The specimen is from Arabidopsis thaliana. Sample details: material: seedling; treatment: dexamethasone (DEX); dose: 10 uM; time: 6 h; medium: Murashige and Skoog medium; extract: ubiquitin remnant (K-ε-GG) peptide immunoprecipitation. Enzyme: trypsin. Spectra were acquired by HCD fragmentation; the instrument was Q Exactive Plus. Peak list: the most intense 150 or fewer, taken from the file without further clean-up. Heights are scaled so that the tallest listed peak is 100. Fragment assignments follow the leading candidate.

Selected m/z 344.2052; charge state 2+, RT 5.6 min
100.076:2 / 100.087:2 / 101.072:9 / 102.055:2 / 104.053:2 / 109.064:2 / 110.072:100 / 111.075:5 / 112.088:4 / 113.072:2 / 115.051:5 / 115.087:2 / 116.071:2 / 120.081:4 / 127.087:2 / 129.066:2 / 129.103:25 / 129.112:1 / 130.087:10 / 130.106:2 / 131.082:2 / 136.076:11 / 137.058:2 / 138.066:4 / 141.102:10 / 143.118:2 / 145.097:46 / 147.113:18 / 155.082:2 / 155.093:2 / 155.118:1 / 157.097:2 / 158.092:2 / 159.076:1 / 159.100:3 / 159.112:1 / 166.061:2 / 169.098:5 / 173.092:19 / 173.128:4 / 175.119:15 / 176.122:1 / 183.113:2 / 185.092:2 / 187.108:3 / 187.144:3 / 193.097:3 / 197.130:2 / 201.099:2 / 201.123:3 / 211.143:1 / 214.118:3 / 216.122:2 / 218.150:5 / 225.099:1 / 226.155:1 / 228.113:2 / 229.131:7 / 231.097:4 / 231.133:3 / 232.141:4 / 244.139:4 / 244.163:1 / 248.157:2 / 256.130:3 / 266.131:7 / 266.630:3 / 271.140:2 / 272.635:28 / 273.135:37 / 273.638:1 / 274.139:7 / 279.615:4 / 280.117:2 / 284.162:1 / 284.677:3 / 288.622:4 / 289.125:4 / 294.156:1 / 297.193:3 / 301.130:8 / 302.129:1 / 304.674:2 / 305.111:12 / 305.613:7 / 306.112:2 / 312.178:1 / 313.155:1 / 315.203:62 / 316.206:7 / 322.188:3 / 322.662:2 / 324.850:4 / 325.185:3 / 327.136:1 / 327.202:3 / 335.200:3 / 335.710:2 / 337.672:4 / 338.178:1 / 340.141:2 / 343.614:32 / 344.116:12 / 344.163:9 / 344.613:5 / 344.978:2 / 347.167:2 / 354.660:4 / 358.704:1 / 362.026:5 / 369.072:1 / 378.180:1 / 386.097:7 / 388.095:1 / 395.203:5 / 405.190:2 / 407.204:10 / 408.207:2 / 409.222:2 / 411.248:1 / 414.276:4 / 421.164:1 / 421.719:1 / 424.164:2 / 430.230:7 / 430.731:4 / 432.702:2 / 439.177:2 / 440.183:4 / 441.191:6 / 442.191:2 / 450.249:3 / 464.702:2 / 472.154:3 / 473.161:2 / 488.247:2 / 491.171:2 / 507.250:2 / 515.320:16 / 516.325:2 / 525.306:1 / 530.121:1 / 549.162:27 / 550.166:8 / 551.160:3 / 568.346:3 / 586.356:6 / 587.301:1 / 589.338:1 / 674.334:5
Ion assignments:
  147.113 y1
  218.150 y2
  315.203 y3
  414.276 y4
  515.320 y5
  586.356 y6
  173.092 b2
  129.103 y1-H2O
  130.087 y1-NH3
  201.123 y2-NH3
  297.193 y3-H2O
  568.346 y6-H2O
  284.677 y6-H2O++
  155.082 b2-H2O
  256.130 b3-H2O
  145.097 a2
  335.200 precursor-H2O++
  130.106 y1-H2O iso1
  316.206 y3 iso1
  516.325 y5 iso1
Peptide matches:
  TATVPAK, 99%
Mods: none
Formula: C30H54N8O10
Theoretical neutral mass: 686.3963 Da
Intensity explained: 28%
Backbone bonds with an ion: 6 of 6
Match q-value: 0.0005
Order not shown by the fragments: none